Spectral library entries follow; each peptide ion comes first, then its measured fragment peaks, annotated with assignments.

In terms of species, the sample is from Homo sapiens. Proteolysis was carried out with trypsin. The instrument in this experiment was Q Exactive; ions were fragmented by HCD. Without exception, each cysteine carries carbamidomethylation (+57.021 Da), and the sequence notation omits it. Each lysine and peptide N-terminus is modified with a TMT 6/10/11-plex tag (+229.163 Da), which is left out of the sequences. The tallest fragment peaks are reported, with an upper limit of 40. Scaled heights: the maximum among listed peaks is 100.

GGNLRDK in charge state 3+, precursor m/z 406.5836
[160.076,6.8%]
[175.119,18.0%]
[188.160,8.3%]
[230.170,100.0%] "tag ion"
[248.181,35.9%]
[259.119,6.2%]
[263.663,7.7%]
[330.510,6.5%]
[344.213,16.9%] "b(2)"
[349.730,10.4%]
[364.224,6.6%] "b(5)(2+)"
[365.239,21.6%]
[373.229,18.9%]
[376.276,56.7%] "y(1)"
[385.745,6.8%]
[392.274,6.8%]
[408.209,7.5%]
[421.736,11.9%] "b(6)(2+)"
[430.261,13.1%] "a(3)"
[430.743,53.8%]
[433.297,9.4%]
[458.257,75.4%] "b(3)"
[463.308,8.3%]
[491.303,49.8%] "y(2)"
[494.791,19.4%]
[504.333,7.8%]
[521.796,14.4%]
[530.309,25.8%]
[530.809,78.0%]
[543.345,15.5%] "a(4)"
[571.341,18.6%] "b(4)"
[588.366,13.1%]
[630.376,20.8%] "y(3)-NH3"
[685.341,10.6%]
[703.351,9.9%]
[885.461,6.9%]
[886.454,7.3%]
[901.485,9.9%]
[903.482,30.1%]
[909.497,10.5%]
ID confidence: 99%

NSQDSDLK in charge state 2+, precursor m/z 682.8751
[173.150,11.7%]
[175.119,4.0%]
[176.160,4.3%]
[186.153,6.4%]
[188.160,5.8%]
[229.166,3.9%]
[230.170,100.0%] "tag ion"
[248.180,16.9%]
[316.219,11.0%] "a(1)"
[344.213,24.4%] "b(1)"
[376.275,41.8%] "y(1)"
[384.370,4.5%]
[403.251,7.4%] "a(2)"
[431.245,20.8%] "b(2)"
[475.346,5.2%]
[476.571,3.9%]
[489.360,61.5%] "y(2)"
[559.304,11.2%] "b(3)"
[604.881,4.6%]
[646.287,4.2%]
[673.870,7.0%] "parent-H2O(2+)"
[674.323,46.8%] "b(4)"
[675.336,3.9%]
[691.417,32.6%] "y(4)"
[756.188,4.2%]
[759.045,4.0%]
[771.417,4.2%]
[785.367,4.6%]
[859.367,12.4%] "b(6)-NH3"
[876.391,74.7%] "b(6)"
[989.475,4.8%] "b(7)"
[1021.545,6.2%] "y(7)"
[1077.519,4.8%]
[1189.595,10.5%]
[1192.608,5.9%]
[1206.614,12.3%]
[1207.618,56.3%]
[1208.605,20.9%]
[1209.635,23.6%]
[1210.624,50.5%]
ID confidence: 99%